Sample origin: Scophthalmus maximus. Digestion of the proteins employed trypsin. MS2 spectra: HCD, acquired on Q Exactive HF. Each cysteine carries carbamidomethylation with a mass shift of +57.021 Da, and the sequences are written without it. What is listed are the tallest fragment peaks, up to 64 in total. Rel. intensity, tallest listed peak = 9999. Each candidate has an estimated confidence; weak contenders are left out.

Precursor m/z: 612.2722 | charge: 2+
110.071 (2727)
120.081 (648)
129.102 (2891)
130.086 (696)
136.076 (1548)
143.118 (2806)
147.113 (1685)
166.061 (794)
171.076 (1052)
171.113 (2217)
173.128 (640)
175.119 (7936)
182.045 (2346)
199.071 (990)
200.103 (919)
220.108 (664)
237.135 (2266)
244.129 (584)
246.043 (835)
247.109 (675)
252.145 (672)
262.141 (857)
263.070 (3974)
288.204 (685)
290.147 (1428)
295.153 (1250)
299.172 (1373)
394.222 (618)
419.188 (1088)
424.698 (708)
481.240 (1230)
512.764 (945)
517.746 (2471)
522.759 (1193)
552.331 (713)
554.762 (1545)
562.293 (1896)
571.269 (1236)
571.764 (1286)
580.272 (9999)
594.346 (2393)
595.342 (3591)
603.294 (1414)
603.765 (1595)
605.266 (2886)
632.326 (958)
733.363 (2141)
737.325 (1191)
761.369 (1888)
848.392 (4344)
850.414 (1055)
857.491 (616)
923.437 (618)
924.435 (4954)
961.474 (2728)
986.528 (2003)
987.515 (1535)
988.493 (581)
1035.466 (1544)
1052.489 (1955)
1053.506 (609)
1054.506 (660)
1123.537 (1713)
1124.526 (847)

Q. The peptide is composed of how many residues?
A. 9 residues long.

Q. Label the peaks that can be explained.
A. y1 at 175.119, y2 at 290.147, y3 at 419.188, y4 at 605.266, y5 at 733.363, y6 at 848.392, y6++ at 424.698, y7 at 961.474, y7++ at 481.240, y8++ at 554.762, b2 at 263.070, y8-CH4SO++ at 522.759, b2-CH4SO at 199.071, p-CH4SO++ at 580.272, p-NH3++ at 603.765

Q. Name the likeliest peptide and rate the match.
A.
  DM(ox)IDKWEDR - 0.99

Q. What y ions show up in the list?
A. y1, y2, y3, y4, y5, y6, y7 and y8.

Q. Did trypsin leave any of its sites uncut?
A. 1, C-terminal to K5.

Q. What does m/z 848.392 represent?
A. For m/z 848.392, the assignment is y6: the last 6 residues (DKWEDR), charge 1+.